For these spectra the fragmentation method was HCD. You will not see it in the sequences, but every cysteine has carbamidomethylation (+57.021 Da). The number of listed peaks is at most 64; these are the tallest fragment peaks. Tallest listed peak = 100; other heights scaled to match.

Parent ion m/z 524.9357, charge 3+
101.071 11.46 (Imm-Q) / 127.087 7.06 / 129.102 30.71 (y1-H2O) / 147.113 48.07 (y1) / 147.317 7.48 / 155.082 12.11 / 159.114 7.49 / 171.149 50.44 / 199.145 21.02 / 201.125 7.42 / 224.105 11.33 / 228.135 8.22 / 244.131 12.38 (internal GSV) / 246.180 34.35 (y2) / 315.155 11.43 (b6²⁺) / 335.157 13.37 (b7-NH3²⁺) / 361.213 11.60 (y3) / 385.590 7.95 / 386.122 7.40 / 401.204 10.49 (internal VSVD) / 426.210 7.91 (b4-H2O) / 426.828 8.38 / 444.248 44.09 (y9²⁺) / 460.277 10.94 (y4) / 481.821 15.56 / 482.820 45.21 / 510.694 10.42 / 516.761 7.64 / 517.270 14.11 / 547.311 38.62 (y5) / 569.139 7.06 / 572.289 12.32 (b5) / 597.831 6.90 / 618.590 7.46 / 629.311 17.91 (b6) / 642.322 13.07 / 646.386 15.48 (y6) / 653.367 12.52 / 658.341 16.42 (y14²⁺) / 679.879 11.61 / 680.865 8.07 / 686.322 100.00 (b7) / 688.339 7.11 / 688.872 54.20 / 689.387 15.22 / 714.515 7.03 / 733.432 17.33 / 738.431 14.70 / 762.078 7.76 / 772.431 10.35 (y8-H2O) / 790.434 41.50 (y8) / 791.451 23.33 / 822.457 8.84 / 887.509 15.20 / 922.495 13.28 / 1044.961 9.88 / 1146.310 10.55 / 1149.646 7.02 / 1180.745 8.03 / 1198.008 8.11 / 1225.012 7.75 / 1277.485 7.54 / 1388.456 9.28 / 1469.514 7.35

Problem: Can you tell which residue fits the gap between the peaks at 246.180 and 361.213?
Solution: With a residue mass of 115.027, aspartate (D) matches the gap of 115.033.

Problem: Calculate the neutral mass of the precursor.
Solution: Mass (neutral) 1571.785 Da, computed as (m/z − 1.00728) × 3.

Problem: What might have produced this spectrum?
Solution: {"TREGQGGPGSVSVDVK": 0.99}

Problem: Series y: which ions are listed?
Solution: y1, y2, y3, y4, y5, y6, y8, y9 and y14.

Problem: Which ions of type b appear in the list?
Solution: b5, b6 and b7.